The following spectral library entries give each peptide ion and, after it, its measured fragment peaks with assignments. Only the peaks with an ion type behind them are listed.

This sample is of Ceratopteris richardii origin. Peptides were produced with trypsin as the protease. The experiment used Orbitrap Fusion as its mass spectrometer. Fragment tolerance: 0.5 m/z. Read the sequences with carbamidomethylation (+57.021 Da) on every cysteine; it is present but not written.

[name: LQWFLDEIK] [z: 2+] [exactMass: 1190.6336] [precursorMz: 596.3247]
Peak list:
225.1	4 (b2-NH3)
242.1	18 (b2)
389.3	5 (y3)
428.2	8 (b3)
504.2	9 (y4)
505.1	3 (y4 13C)
575.2	5 (b4)
587.1	13 (precursor-H2O^2+)
588.1	29 (precursor-NH3^2+)
617.3	9 (y5)
688.4	4 (b5)
764.4	24 (y6)
765.4	11 (y6 13C)
803.4	5 (b6)
950.4	100 (y7)
951.4	67 (y7 13C)
1045.5	3 (b8)
END
Match confidence: 0.99

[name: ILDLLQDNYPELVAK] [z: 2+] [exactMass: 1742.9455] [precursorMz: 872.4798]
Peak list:
342.2	14 (b3)
455.3	27 (b4)
456.2	11 (b4 13C)
540.4	10 (a5)
568.5	22 (b5)
656.4	57 (y6)
657.4	10 (y6 13C)
819.6	9 (y7)
863.0	36 (precursor-H2O^2+)
933.5	18 (y8)
1048.5	65 (y9)
1049.6	16 (y9 13C)
1088.6	50 (b9)
1089.6	13 (b9 13C)
1159.5	14 (y10-NH3)
1176.6	100 (y10)
1177.5	31 (y10 13C)
1289.6	31 (y11)
1290.6	15 (y11 13C)
1427.7	17 (b12)
1526.7	54 (b13)
1527.8	15 (b13 13C)
END
Match confidence: 0.99

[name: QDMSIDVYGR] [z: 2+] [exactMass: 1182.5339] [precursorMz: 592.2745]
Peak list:
395.2	9 (y3)
528.1	12 (y9^2+)
583.3	100 (precursor-H2O^2+)
609.3	13 (y5)
610.2	4 (y5 13C)
722.3	4 (y6)
809.4	5 (y7)
810.4	2 (y7 13C)
END
Match confidence: 0.99